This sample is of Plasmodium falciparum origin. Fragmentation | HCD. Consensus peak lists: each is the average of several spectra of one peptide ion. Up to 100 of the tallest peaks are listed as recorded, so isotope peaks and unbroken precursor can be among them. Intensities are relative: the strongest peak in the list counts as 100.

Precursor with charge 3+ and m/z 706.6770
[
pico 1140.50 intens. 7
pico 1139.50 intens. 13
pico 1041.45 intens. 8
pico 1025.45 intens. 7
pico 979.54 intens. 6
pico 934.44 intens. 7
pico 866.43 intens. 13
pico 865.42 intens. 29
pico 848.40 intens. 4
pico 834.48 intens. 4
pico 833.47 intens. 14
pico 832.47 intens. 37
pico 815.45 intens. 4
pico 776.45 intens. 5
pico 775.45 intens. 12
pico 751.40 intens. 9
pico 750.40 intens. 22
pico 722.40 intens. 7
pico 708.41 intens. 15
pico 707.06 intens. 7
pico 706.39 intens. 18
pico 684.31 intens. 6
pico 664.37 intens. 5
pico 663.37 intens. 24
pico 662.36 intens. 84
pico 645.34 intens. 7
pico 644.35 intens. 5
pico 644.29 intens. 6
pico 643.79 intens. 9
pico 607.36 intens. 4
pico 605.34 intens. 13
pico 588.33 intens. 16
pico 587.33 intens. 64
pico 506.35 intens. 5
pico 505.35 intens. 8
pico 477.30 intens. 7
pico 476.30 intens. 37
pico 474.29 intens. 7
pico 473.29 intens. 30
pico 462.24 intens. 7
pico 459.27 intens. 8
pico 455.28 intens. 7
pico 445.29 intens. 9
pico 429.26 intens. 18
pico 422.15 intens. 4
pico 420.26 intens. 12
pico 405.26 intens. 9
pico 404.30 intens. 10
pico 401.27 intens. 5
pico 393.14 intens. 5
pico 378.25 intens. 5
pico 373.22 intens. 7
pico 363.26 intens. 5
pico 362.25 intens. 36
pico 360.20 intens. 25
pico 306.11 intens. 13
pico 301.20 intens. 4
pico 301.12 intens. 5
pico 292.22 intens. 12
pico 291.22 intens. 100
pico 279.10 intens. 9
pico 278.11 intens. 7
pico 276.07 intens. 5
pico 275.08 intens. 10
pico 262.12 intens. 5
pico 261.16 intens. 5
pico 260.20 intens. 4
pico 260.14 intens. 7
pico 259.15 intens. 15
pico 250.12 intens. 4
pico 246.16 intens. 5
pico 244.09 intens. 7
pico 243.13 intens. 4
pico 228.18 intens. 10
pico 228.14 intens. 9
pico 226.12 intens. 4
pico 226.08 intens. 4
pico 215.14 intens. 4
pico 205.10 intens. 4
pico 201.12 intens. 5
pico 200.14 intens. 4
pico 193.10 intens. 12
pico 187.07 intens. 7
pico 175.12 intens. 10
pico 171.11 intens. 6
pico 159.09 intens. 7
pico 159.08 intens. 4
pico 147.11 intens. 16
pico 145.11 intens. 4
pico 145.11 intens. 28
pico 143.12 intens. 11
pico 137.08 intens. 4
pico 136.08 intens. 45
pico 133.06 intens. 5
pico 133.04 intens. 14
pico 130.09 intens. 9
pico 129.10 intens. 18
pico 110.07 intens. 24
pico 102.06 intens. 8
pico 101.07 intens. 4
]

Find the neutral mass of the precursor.
Mass (neutral) 2117.009 Da, computed as (m/z − 1.00728) × 3.

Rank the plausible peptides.
(+144.10)-NTINYDC(+57.02)NFGLGENAK(+144.10) (prob. 99%)

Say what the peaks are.
291.22: y1, 362.25: y2, 476.30: y3, 605.34: y4, 662.36: y5, 775.45: y6, 832.47: y7, 979.54: y8, 259.15: b1, 360.20: b2, 473.29: b3, 587.33: b4, 750.40: b5, 865.42: b6, 1025.45: b7, 1139.50: b8, 459.27: y3-17, 644.35: y5-18, 645.34: y5-17, 815.45: y7-17, 455.28: b3-18, 848.40: b6-17, 445.29: a3, 722.40: a5, 143.12: int. GL-28, 159.08: int. GE-28, 171.11: int. GL, 187.07: int. GE, 200.14: int. IN-28, 205.10: int. FG, 215.14: int. TI, 226.08: int. EN-18, 228.14: int. IN, 244.09: int. EN, 250.12: int. NY-28, 262.12: int. NF, 275.08: int. C(+57.02)N, 276.07: int. DC(+57.02), 278.11: int. NY, 279.10: int. YD, 301.12: int. GEN, 393.14: int. NYD, 422.15: int. C(+57.02)NF, 102.06: immonium E, 133.04: immonium C(cam), 136.08: immonium Y, 145.11: tag ion, 137.08: immonium Y M+1, 292.22: y1 M+1, 363.26: y2 M+1, 474.29: b3 M+1, 477.30: y3 M+1, 588.33: b4 M+1, 663.37: y5 M+1, 664.37: y5 M+2, 751.40: b5 M+1, 776.45: y6 M+1, 833.47: y7 M+1, 834.48: y7 M+2, 866.43: b6 M+1, 1140.50: b8 M+1

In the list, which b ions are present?
b1, b2, b3, b4, b5, b6, b7 and b8.

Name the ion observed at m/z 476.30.
For m/z 476.30, the assignment is y3: the last 3 residues (NAK), charge 1+.

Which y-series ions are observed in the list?
y1, y2, y3, y4, y5, y6, y7 and y8.